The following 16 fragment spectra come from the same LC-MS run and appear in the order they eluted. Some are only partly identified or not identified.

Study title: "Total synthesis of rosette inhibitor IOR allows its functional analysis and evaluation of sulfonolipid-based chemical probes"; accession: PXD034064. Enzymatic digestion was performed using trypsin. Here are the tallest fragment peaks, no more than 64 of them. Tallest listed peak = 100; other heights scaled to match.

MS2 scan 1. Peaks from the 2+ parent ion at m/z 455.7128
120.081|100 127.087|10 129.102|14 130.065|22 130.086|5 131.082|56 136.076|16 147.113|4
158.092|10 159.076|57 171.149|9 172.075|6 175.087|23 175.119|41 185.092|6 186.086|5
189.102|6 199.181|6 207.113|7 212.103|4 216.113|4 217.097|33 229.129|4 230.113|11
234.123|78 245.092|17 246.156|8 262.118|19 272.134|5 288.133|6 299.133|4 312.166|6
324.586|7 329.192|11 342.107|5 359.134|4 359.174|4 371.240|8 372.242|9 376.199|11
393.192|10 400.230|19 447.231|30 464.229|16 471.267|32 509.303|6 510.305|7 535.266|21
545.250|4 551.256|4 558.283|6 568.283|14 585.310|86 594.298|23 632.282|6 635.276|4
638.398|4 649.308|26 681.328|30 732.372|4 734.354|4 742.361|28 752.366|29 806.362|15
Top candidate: NFNAAM(ox)AR - strong
Molecular formula: C37H59N13O12S | Precursor mass error: -1.8 ppm | Share of listed intensity explained: 47% | Species: Salpingoeca rosetta | Neutral mass: 909.411 Da
Peak assignments:
F immonium: 120.08
y1-NH3: 158.09
y1: 175.12
y2-NH3: 229.13
a2: 234.12
b2-NH3: 245.09
y2: 246.16
b2: 262.12
y3-CH4SO: 329.19
b3-NH3: 359.13
y3: 393.19
y4-CH4SO: 400.23
y4: 464.23
y5-CH4SO: 471.27
y5: 535.27
y6-CH4SO: 585.31
y6-NH3: 632.28
y6: 649.31
Apparently also in the isolation window: SAASFASNR (2+, m/z 455.72): b2 159.08, b3 230.11, y4 447.23, y5 594.30, y6 681.33, y7 752.37

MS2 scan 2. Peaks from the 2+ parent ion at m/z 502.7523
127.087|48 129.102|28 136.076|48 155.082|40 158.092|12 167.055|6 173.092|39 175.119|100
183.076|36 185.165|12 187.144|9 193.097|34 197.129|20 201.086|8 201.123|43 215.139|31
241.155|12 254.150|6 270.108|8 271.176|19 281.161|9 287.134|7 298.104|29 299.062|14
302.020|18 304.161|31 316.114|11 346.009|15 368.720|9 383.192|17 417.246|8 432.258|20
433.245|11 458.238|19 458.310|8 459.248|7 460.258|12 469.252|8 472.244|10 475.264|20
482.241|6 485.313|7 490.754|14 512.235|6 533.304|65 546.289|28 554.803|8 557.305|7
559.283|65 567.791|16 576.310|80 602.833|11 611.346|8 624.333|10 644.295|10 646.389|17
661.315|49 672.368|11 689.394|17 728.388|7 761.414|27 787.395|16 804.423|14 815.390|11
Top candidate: not identified
Neutral mass: 1003.490 Da

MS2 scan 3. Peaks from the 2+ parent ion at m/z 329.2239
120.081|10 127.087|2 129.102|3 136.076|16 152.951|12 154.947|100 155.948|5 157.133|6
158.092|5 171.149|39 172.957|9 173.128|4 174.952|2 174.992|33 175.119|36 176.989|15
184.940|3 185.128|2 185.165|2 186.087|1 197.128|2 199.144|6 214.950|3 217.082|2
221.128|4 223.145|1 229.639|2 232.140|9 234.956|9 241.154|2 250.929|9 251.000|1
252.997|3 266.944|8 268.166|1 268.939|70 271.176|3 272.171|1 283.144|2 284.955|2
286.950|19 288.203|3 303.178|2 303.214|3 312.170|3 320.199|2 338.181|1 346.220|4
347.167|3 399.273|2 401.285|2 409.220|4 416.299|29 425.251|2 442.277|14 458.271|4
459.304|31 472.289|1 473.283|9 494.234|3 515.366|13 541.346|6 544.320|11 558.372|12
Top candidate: unidentified
Neutral mass: 656.433 Da

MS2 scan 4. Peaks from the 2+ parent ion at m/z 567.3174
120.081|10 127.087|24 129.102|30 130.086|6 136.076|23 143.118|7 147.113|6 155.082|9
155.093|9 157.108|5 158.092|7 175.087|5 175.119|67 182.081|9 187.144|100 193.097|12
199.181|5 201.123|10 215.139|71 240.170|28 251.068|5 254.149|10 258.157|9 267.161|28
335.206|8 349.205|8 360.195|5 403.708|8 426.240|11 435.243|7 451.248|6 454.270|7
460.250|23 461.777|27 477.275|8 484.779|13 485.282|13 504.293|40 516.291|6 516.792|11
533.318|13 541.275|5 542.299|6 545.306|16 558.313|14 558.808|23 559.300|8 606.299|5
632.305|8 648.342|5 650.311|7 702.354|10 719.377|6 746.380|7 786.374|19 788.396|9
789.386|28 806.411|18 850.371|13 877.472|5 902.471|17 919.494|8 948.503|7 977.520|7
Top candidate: TLISADTTRR - very strong
Molecular formula: C46H84N16O17 | Precursor mass error: +0.2 ppm | Share of listed intensity explained: 49% | Species: Salpingoeca rosetta | Neutral mass: 1132.620 Da
Peak assignments:
y1-H2O: 157.11
y1-NH3: 158.09
y1: 175.12
a2: 187.14
int IS: 201.12
b2: 215.14
int TR: 258.16
y6++: 360.20
y7++: 403.71
y8-H2O++: 451.25
y8++: 460.25
y4-NH3: 516.29
y9++: 516.79
y4: 533.32
precursor-H2O++: 558.31
precursor-NH3++: 558.81
y5: 648.34
y6: 719.38
y7-H2O: 788.40
y7-NH3: 789.39
y7: 806.41
y8-NH3: 902.47
y8: 919.49

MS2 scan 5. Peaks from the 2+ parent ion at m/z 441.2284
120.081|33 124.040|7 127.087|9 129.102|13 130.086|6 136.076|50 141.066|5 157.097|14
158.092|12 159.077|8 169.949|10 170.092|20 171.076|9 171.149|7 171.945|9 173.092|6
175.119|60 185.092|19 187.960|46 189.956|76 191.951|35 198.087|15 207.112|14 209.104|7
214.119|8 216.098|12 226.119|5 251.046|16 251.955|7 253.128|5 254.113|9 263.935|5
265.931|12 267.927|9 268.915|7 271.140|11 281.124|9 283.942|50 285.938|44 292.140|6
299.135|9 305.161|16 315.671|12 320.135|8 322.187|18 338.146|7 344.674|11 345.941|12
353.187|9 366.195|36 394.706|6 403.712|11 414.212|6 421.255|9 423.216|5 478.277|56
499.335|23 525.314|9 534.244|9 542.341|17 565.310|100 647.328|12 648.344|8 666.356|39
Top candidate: GGTTSGVFR - strong
Molecular formula: C37H60N12O13 | Precursor mass error: +2.2 ppm | Share of listed intensity explained: 34% | Species: Salpingoeca rosetta | Neutral mass: 880.442 Da
Peak assignments:
F immonium: 120.08
y1-NH3: 158.09
y1: 175.12
b3-H2O: 198.09
b3: 216.10
b4-H2O: 299.14
y2-NH3: 305.16
y2: 322.19
y8-H2O++: 403.71
y3: 421.26
y4: 478.28
y5: 565.31
y6-H2O: 648.34
y6: 666.36

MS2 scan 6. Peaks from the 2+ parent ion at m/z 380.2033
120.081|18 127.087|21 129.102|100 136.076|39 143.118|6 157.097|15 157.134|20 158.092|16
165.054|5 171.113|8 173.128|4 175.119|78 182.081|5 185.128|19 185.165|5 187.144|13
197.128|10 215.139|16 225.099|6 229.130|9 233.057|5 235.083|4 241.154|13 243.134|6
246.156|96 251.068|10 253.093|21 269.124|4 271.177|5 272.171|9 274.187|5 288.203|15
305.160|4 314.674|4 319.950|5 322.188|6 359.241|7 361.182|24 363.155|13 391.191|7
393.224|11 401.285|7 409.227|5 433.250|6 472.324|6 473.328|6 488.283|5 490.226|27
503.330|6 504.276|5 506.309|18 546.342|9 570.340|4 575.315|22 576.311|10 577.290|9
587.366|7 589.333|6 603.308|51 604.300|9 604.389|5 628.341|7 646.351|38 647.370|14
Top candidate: GVLEDAR - moderate
Neutral mass: 758.392 Da
Peak assignments:
a2: 129.10
b2: 157.10
y1-NH3: 158.09
y1: 175.12
int LE-CO: 215.14
y2-NH3: 229.13
int LE: 243.13
y2: 246.16
y3: 361.18
y4: 490.23
y5: 603.31

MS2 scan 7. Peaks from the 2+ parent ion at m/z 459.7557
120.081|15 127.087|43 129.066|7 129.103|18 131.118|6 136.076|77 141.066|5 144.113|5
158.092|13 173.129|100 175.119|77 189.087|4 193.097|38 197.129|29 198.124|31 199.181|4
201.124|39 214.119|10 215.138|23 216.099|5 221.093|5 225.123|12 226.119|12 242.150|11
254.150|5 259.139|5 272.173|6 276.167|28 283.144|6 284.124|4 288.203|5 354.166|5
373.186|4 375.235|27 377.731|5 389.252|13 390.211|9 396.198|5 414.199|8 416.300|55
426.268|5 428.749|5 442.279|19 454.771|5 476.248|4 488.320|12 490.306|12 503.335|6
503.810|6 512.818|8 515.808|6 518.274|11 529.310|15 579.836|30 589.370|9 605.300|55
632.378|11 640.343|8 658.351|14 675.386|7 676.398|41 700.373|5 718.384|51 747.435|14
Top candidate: SLLSQSQR - moderate
Neutral mass: 917.497 Da
Peak assignments:
y1-NH3: 158.09
a2: 173.13
y1: 175.12
b2: 201.12
y3-NH3: 373.19
y3: 390.21
y4: 518.27
y5: 605.30
y6-H2O: 700.37
y6: 718.38

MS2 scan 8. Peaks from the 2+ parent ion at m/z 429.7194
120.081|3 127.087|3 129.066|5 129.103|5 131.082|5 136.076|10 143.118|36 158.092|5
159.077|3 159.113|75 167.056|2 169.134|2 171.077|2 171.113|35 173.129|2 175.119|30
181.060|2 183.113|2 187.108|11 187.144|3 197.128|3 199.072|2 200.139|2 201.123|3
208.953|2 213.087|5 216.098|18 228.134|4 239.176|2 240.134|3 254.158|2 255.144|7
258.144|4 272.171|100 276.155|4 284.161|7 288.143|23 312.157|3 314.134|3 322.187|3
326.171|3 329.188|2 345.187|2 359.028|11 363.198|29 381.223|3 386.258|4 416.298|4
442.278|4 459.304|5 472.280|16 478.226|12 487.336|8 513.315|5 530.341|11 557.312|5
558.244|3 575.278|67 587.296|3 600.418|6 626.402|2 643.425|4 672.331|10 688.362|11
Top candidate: SVDGIDPR - very weak
Neutral mass: 857.424 Da
Peak assignments:
y1-NH3: 158.09
a2: 159.11
y1: 175.12
b2: 187.11
y2-NH3: 255.14
y2: 272.17
int IDP: 326.17
y6: 672.33

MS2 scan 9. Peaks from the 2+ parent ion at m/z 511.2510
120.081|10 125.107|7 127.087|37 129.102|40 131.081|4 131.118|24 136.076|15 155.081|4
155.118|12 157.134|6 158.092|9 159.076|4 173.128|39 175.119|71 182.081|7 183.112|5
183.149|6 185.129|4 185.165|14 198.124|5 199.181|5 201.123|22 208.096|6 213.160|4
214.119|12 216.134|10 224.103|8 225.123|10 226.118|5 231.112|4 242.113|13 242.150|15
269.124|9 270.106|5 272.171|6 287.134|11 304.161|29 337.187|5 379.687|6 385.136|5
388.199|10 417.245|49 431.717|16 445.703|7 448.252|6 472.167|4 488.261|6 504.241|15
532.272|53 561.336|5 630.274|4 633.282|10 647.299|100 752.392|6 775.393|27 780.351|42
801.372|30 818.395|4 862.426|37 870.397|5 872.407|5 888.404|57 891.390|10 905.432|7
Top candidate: LQFEAEER - strong
Molecular formula: C44H68N12O16 | Precursor mass error: -0.2 ppm | Share of listed intensity explained: 23% | Species: Salpingoeca rosetta | Neutral mass: 1020.487 Da
Peak assignments:
F immonium: 120.08
y1-NH3: 158.09
y1: 175.12
b2-NH3: 225.12
b2: 242.15
y2-NH3: 287.13
y2: 304.16
y7-H2O++: 445.70
y4: 504.24
y5: 633.28
y6: 780.35
y7-NH3: 891.39

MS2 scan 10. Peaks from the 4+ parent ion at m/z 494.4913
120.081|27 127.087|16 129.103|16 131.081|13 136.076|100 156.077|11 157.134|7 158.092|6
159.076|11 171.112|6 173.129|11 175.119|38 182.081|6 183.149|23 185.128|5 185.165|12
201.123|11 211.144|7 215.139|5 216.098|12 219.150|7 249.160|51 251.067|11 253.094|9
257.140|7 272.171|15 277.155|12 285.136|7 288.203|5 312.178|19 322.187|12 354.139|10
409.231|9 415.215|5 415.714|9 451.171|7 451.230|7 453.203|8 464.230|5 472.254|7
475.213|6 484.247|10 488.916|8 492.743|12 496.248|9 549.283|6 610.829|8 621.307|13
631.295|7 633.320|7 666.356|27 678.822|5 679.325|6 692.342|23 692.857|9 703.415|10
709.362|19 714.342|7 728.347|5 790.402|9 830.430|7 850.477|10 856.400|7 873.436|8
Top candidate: unidentified
Neutral mass: 1973.936 Da

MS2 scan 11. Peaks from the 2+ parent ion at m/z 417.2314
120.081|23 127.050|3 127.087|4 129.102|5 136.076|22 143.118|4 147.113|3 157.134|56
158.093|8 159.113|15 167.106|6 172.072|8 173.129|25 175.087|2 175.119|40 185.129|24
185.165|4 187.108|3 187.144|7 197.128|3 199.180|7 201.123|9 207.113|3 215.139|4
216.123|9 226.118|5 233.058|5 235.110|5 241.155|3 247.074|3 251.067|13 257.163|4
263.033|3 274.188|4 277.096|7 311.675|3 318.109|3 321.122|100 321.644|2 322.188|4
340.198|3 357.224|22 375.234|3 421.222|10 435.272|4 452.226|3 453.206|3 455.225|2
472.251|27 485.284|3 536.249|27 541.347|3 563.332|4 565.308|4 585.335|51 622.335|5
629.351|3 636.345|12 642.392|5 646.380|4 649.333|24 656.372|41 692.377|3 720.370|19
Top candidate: LAIDM(ox)VR - strong
Molecular formula: C35H64N10O11S | Precursor mass error: +0.7 ppm | Share of listed intensity explained: 48% | Neutral mass: 832.448 Da
Peak assignments:
a2: 157.13
y1-NH3: 158.09
y1: 175.12
b2: 185.13
y2-NH3: 257.16
y2: 274.19
y3-CH4SO: 357.22
y3: 421.22
y4-CH4SO: 472.25
y4: 536.25
y5-CH4SO: 585.34
y5: 649.33
y6-CH4SO: 656.37
y6: 720.37

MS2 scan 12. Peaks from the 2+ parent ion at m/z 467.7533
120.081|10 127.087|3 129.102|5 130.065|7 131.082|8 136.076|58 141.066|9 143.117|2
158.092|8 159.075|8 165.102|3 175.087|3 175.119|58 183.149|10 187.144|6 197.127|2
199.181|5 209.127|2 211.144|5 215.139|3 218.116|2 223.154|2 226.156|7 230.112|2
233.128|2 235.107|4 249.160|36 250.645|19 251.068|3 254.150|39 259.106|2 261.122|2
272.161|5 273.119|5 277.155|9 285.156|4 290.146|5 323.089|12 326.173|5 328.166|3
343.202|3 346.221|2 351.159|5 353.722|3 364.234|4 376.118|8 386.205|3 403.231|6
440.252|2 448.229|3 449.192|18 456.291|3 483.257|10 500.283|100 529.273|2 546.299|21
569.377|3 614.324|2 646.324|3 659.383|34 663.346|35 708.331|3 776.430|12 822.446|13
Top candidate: GTLYPLDR - strong
Molecular formula: C42H67N11O13 | Precursor mass error: +0.1 ppm | Share of listed intensity explained: 69% | Species: Salpingoeca rosetta | Neutral mass: 933.492 Da
Peak assignments:
a2: 131.08
Y immonium: 136.08
b2-H2O: 141.07
y1-NH3: 158.09
b2: 159.08
y1: 175.12
int PL-CO: 183.15
int TL-CO: 187.14
int TL-H2O: 197.13
int PL: 211.14
int TL: 215.14
int YP-CO: 233.13
int LY-CO: 249.16
y4++: 250.65
b3-H2O: 254.15
int YP: 261.12
b3: 272.16
y2-NH3: 273.12
int LY: 277.16
y2: 290.15
int PLD: 326.17
y3-NH3: 386.21
y3: 403.23
y4-NH3: 483.26
y4: 500.28
y5-NH3: 646.32
y5: 663.35
y6: 776.43

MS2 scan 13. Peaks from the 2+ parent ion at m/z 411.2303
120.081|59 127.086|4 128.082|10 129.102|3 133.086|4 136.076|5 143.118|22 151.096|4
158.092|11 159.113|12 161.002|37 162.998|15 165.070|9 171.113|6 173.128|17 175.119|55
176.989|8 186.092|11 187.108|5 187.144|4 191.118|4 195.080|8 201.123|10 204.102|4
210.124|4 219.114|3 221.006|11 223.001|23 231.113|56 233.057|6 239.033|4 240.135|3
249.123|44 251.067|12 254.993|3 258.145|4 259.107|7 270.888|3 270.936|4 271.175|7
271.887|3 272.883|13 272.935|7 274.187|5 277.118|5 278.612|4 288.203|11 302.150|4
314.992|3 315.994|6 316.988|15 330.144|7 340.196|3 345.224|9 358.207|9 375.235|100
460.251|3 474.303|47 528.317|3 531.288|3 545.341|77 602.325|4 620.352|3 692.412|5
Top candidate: EFAVSLR - very strong
Molecular formula: C37H60N10O11 | Precursor mass error: +2.1 ppm | Share of listed intensity explained: 61% | Species: Salpingoeca rosetta | Neutral mass: 820.446 Da
Peak assignments:
F immonium: 120.08
int AV-CO: 143.12
y1-NH3: 158.09
int VS-CO: 159.11
int AV: 171.11
int SL-CO: 173.13
y1: 175.12
int VS: 187.11
int FA-CO: 191.12
int SL: 201.12
int FA: 219.11
int AVS-H2O: 240.14
a2: 249.12
int AVS: 258.15
b2-H2O: 259.11
y2-NH3: 271.18
b2: 277.12
y2: 288.20
b3-H2O: 330.14
y3-NH3: 358.21
y3: 375.24
y4: 474.30
y5-NH3: 528.32
y5: 545.34
y6: 692.41

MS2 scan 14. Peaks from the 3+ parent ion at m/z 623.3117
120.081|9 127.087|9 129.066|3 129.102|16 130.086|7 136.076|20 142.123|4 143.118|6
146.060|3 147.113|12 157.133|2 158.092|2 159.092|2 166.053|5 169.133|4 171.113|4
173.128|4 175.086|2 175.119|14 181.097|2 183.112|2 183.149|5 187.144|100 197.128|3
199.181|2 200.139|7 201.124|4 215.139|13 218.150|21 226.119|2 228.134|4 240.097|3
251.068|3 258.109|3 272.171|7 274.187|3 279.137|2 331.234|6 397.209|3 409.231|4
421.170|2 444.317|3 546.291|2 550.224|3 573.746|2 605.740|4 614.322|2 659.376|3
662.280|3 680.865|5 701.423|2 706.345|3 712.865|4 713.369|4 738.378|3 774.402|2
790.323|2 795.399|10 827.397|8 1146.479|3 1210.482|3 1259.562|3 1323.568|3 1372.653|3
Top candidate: TLNDM(ox)RQEYEQLIAK - strong
Molecular formula: C79H130N22O28S | Precursor mass error: -0.7 ppm | Share of listed intensity explained: 63% | Species: Homo sapiens | Neutral mass: 1866.913 Da
Peak assignments:
y1-H2O: 129.10
y1-NH3: 130.09
Y immonium: 136.08
y1: 147.11
a2: 187.14
b2-H2O: 197.13
y2-H2O: 200.14
y2-NH3: 201.12
b2: 215.14
y2: 218.15
int LN: 228.13
int QE-H2O: 240.10
int QE: 258.11
y3: 331.23
int QEY: 421.17
y4: 444.32
y11-CH4SO++: 680.87
y6: 701.42
y11++: 712.87
y11++ isotope: 713.37
y13-CH4SO++: 795.40
y13++: 827.40

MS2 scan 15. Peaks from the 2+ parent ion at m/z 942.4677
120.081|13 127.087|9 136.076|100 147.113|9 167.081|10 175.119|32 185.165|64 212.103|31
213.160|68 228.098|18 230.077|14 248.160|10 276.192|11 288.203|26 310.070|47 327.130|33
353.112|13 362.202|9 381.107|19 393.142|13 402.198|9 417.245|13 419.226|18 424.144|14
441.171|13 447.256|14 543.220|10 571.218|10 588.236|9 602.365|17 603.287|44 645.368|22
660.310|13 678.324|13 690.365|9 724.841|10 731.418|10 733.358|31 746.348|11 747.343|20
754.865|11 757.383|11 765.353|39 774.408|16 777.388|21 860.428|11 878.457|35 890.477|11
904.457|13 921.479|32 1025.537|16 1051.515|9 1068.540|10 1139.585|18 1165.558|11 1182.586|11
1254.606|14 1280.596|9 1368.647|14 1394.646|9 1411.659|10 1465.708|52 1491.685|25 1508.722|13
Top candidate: no peptide assigned
Neutral mass: 1882.921 Da

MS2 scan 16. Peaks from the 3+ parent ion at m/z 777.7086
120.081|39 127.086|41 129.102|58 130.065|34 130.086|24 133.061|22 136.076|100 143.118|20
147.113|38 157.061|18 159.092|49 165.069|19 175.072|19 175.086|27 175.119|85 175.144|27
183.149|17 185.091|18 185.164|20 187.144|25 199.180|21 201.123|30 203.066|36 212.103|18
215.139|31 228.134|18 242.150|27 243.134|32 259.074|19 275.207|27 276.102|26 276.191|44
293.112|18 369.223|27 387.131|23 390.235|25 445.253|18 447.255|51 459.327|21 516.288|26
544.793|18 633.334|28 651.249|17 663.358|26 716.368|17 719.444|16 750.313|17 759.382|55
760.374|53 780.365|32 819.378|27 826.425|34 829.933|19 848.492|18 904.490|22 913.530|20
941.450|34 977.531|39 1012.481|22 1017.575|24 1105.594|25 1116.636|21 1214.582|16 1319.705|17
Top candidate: SDLEM(ox)QYETLQEELM(ox)ALKK - very strong
Molecular formula: C99H163N23O37S2 | Precursor mass error: +0.8 ppm | Share of listed intensity explained: 27% | Species: Homo sapiens | Neutral mass: 2330.104 Da
Peak assignments:
y1-H2O: 129.10
y1-NH3: 130.09
Y immonium: 136.08
y1: 147.11
a2: 175.07
b2: 203.07
y2: 275.21
y4: 459.33
y9-NH3++: 544.79
y12-NH3++: 716.37
y6: 719.44
y7: 848.49
y8-CH4SO: 913.53
y8: 977.53
y9: 1105.59
y11: 1319.71